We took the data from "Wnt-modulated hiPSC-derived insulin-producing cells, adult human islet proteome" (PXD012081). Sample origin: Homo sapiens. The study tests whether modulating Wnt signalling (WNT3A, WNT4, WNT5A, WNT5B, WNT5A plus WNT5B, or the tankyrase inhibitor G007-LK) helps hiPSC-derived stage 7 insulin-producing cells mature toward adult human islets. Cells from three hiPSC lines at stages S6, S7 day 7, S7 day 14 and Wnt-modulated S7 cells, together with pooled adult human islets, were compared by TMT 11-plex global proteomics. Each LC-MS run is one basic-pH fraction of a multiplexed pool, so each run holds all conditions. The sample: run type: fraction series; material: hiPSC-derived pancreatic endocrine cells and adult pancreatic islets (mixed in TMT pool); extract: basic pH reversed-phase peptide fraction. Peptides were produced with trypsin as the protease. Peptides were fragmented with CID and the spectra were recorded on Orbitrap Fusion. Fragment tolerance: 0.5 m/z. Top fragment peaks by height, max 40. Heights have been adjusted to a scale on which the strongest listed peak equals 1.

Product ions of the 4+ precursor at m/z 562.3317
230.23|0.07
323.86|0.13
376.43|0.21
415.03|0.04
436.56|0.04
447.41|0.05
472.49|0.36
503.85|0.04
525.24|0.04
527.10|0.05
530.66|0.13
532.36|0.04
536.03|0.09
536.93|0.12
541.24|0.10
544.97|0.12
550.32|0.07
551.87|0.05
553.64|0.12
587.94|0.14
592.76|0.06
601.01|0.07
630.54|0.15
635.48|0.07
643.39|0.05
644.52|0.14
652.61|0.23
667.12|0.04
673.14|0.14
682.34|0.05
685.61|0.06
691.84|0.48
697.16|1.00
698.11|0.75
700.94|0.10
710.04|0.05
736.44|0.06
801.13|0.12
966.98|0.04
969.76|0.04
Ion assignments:
m/z 323.86: y3^2+
m/z 472.49: b4^2+
m/z 532.36: y2
m/z 536.93: b5^2+
m/z 550.32: y8-H2O^2+
m/z 587.94: y9^2+
m/z 601.01: b7^2+
m/z 630.54: y13^3+
m/z 635.48: b8-H2O^2+
m/z 643.39: y10-H2O^2+
m/z 644.52: b8^2+
m/z 652.61: y10^2+
m/z 691.84: b13^3+ or b9-H2O^2+
m/z 700.94: b9^2+ or y11-H2O^2+
m/z 710.04: y11^2+
m/z 736.44: b10^2+
m/z 801.13: b11^2+
Suggested sequence: (+229.16)-QLK(+229.16)DEGASLAENK(+229.16)R
Reliability: secure, 99%
Other candidates: none found
Modifications: a TMT 6/10/11-plex tag on the N-terminus, a TMT 6/10/11-plex tag on K3 and a TMT 6/10/11-plex tag on K13; Calculated monoisotopic mass: 2245.2999 Da; Precursor mass error: -1.0 ppm; Intensity explained: 42%; Protein match: Tetratricopeptide repeat protein 33 (TTC33, Q6PID6); Residues: 61-74; Species: Homo sapiens; Neutral mass: 2245.298 Da